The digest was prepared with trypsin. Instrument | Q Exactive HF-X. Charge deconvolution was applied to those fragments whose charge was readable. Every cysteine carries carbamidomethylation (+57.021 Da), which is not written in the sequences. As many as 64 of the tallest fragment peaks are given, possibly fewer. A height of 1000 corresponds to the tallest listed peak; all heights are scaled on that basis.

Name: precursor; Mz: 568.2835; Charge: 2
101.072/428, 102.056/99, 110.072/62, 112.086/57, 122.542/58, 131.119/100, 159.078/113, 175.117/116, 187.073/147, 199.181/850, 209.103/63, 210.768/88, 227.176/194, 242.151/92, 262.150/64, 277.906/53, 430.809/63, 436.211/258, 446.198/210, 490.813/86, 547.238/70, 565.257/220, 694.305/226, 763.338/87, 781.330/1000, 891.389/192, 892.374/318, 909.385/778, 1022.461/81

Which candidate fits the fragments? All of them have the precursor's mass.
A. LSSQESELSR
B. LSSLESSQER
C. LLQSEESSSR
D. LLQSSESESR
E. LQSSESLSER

Candidate C, LLQSEESSSR.

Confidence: secure
Ions assigned:
y7	781.330
a2	199.181
y8	909.385
Q immonium	101.072
y8-17	892.374
y4	436.211
y6	694.305
y5	565.257
y8-18^2+	446.198
b2	227.176
y8-18	891.389
y1	175.117
E immonium	102.056
internal LQ	242.151
y9	1022.461
y5-18	547.238
y2	262.150
R-17 immonium	112.086